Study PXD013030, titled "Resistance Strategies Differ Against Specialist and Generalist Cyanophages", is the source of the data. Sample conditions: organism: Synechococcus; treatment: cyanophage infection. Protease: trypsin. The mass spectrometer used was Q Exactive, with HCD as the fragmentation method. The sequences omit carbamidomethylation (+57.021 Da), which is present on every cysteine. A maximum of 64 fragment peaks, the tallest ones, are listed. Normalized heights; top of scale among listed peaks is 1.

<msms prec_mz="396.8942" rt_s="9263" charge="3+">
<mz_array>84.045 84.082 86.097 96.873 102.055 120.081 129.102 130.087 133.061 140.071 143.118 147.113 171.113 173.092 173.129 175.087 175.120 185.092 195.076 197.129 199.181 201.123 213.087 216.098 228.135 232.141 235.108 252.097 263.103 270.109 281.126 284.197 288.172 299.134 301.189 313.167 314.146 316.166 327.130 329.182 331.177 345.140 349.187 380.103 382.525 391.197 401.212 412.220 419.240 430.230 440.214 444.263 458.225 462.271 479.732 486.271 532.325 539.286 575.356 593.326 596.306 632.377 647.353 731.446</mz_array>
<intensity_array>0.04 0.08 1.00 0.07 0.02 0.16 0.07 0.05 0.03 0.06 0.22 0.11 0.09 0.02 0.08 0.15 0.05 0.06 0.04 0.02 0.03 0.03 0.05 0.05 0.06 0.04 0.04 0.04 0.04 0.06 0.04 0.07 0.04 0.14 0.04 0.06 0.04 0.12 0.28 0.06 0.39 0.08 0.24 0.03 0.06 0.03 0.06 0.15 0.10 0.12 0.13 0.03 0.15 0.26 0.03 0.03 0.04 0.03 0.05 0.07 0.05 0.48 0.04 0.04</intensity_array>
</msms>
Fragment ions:
147.11,y1 +K
349.19,y2 +W(ox)
462.27,y3 +I
575.36,y4 +L
632.38,y5 +G
731.45,y6 +V
301.19,y8^3 +GL
345.14,b4
458.23,b5 +L
129.10,y1-H2O
130.09,y1-NH3
331.18,y2-H2O
444.26,y3-H2O
213.09,b2-H2O
270.11,b3-H2O
327.13,b4-H2O
440.21,b5-H2O
539.29,b6-H2O
596.31,b7-H2O
102.06,a1
430.23,a5
143.12,int. GL-CO
171.11,int. GL
216.10,int. TGG
228.14,int. GGL
284.20,int. GLI
288.17,int. IW(ox)-CO
316.17,int. IW(ox)
329.18,int. TGGL
486.27,int. GLIW(ox)
84.05,imm E-H2O
84.08,imm K-NH3
86.10,imm L/I
Call: ETGGLVGLIW(ox)K [high]
Modifications: oxidation on W10
Theoretical neutral mass: 1187.6550 Da
Precursor error: +4.8 ppm
Intensity explained: 72%
Bonds covered: 8 of 10
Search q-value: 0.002
Precursor neutral mass: 1187.661 Da
Order not shown by the fragments: E1-G3